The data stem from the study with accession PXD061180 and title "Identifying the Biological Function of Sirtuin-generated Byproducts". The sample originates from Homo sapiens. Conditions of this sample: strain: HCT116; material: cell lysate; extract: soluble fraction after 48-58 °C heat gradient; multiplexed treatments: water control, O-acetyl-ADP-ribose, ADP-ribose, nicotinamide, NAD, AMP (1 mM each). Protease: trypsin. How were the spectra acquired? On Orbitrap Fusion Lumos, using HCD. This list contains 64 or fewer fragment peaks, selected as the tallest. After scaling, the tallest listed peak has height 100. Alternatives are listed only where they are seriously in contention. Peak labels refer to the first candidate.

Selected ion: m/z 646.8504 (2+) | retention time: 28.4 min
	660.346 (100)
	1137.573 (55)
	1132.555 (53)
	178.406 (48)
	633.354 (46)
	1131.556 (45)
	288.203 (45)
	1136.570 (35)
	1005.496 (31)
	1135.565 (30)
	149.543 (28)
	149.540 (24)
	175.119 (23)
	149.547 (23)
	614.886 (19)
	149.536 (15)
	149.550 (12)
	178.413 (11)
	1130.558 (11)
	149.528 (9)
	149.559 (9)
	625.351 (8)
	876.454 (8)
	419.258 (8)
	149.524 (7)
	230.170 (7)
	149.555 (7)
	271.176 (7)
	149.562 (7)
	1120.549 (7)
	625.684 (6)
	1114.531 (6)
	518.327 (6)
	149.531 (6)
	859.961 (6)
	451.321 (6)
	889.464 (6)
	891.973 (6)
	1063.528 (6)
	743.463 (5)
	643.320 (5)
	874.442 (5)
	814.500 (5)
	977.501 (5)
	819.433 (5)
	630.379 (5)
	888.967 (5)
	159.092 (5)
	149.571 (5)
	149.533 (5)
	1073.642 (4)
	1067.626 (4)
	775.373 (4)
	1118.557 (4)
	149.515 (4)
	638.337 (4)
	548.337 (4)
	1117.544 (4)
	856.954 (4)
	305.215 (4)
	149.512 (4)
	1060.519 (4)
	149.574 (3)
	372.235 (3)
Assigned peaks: 159.09 is Imm-W; 175.12 is y1; 271.18 is y2-NH3; 288.20 is y2; 305.22 is cleaved tag; 419.26 is b1; 518.33 is b2; 633.35 is b3; 638.34 is prec-NH3++; 643.32 is y5-NH3; 660.35 is y5; 775.37 is y6; 819.43 is b4; 874.44 is y7; 876.45 is b5; 977.50 is a6; 1005.50 is b6
Peptide matches: {"[TMTpro]-NVDWGEIR": "99%"}
Mods: a TMTpro tag on the N-terminus
Mass error: +1.3 ppm
Bonds covered: 7 of 7
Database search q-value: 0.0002
Protein: N-acetylgalactosaminyltransferase 7 (GALNT7, Q86SF2)
Order not shown by the fragments: none